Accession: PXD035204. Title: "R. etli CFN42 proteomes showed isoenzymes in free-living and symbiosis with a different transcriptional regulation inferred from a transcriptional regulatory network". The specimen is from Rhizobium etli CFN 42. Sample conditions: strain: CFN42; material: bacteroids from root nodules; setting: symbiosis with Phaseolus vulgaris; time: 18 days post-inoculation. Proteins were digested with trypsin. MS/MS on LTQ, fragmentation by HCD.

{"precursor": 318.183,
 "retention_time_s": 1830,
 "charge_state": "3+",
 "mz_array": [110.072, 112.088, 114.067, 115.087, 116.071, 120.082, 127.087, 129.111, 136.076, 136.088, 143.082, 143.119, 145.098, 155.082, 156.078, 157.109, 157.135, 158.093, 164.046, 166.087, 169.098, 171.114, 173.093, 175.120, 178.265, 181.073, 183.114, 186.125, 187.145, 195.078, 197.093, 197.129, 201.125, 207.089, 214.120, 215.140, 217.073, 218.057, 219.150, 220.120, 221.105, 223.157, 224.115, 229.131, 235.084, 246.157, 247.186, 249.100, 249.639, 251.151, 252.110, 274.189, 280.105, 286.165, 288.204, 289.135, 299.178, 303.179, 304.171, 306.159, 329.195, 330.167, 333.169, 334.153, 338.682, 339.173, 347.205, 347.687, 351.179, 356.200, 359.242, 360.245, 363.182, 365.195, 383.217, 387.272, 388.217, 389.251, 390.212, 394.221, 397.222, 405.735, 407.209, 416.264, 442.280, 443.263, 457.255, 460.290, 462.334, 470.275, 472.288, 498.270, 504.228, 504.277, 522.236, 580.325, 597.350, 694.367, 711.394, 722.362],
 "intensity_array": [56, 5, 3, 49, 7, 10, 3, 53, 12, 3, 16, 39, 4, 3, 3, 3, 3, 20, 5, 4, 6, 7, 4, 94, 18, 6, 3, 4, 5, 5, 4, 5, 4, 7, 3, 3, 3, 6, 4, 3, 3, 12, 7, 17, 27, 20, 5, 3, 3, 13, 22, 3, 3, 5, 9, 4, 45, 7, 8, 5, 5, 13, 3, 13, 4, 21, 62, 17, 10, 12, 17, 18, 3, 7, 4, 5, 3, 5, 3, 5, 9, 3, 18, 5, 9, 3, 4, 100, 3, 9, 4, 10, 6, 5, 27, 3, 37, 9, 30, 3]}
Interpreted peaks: 175.120 = y1 +R; 246.157 = y2 +A; 347.205 = y3 +T; 460.290 = y4 +L; 597.350 = y5 +H; 299.178 = y5^2; 711.394 = y6 +N; 356.200 = y6^2; 405.735 = y7^2 +V; 143.082 = b2 +AA; 157.109 = y1-H2O; 158.093 = y1-NH3; 229.131 = y2-NH3; 329.195 = y3-H2O; 442.280 = y4-H2O; 443.263 = y4-NH3; 580.325 = y5-NH3; 694.367 = y6-NH3; 347.687 = y6-NH3^2; 397.222 = y7-NH3^2; 115.087 = a2; 143.119 = int AV-CO; 145.098 = int TA-CO; 155.082 = int TA-H2O; 171.114 = int AV; 173.093 = int TA; 186.125 = int VN-CO; 187.145 = int LT-CO; 197.129 = int LT-H2O; 214.120 = int VN; 215.140 = int LT; 223.157 = int HL-CO; 224.115 = int NH-CO; 251.151 = int HL; 252.110 = int NH; 351.179 = int VNH; 365.195 = int NHL; 110.072 = immonium H; 112.088 = immonium R-NH3
Best match: AAVNHLTAR [firm, 99%]
PTMs: none | Intensity explained: 62% | Bonds covered: 7 of 8 | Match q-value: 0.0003 | From protein: ATP-dependent RNA helicase protein (deaD, Q2K875) | Organism: Rhizobium etli